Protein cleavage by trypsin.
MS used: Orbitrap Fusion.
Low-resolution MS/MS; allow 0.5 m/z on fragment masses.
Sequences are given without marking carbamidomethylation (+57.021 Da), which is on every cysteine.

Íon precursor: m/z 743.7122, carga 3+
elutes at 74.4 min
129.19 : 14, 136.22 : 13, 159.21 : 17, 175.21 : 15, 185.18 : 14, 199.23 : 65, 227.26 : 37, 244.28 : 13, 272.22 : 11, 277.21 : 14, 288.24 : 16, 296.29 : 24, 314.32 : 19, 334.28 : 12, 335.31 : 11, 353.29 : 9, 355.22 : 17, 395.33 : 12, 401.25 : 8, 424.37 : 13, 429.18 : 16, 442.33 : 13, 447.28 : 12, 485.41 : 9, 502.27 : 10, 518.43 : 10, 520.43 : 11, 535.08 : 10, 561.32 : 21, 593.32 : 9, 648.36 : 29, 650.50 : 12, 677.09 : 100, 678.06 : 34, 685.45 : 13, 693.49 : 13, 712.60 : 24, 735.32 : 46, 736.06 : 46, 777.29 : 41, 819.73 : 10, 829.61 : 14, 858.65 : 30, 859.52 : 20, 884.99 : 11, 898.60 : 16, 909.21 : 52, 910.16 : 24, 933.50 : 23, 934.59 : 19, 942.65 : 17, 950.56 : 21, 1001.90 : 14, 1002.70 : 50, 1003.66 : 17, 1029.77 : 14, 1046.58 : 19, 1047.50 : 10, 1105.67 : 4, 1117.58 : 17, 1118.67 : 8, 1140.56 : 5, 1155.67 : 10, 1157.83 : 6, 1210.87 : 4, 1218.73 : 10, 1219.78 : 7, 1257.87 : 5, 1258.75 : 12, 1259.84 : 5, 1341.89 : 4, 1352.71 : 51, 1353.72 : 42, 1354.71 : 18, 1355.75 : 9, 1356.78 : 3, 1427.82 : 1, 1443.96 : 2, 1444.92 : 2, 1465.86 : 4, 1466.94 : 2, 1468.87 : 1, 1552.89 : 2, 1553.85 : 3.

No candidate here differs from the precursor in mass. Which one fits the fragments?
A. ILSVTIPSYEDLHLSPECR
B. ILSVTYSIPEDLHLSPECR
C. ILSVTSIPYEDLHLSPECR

Best fit: B
Matched b and y ion counts: 13 for A, 18 for B and 13 for C.

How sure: very high
Annotation:
175.21,y1
561.32,y4
648.36,y5
898.60,y7
1352.71,y11
677.09,y11 2+
1465.86,y12
1552.89,y13
777.29,y13 2+
518.43,y13 3+
858.65,y14 2+
909.21,y15 2+
227.26,b2
314.32,b3
1218.73,b11
1468.87,b13
735.32,b13 2+
447.28,y3-NH3
296.29,b3-H2O
395.33,b4-H2O
199.23,a2
136.22,Imm-Y
1219.78,b11 isotope
1353.72,y11 isotope
1466.94,y12 isotope